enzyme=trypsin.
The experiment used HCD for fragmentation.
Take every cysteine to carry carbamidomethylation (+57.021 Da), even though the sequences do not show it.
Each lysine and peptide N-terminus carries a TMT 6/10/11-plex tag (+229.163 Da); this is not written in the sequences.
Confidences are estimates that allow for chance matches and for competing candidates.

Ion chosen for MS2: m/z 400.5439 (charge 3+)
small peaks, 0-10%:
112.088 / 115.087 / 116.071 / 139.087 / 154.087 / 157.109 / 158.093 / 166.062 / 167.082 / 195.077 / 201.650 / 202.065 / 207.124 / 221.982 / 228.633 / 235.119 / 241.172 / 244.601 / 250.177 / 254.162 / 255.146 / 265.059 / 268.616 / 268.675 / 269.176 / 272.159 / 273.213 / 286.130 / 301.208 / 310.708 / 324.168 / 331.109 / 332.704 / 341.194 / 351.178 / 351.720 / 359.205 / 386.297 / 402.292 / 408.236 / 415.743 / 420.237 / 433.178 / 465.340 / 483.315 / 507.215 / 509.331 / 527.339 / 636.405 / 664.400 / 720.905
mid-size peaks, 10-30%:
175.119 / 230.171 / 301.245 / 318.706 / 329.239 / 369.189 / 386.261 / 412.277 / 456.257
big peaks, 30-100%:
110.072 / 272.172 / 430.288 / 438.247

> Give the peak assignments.
imm(H) at 110.072, imm(R-NH3) at 112.088, y(1)-H2O at 157.109, y(1)-NH3 at 158.093, y(1) at 175.119, internal PH-CO at 207.124, intact tag at 230.171, internal PH at 235.119, y(2)-H2O at 254.162, y(2)-NH3 at 255.146, internal PS(ph) at 265.059, y(4)++ at 268.616, y(2) at 272.172, a(1) at 301.245, b(1) at 329.239, b(4)++ at 332.704, y(3)-H3PO4 at 341.194, a(2) at 402.292, b(2)-H2O at 412.277, b(6)-H3PO4++ at 415.743, b(2) at 430.288, y(4)-H3PO4 at 438.247, b(3)-H2O at 509.331, b(3) at 527.339, a(4) at 636.405, b(4) at 664.400

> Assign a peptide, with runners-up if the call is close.
VTPHPS(ph)PR, probability 99%

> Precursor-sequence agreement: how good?
The calculated m/z is 400.5427, so the error is +3.0 ppm.

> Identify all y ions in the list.
y1, y2 and y4.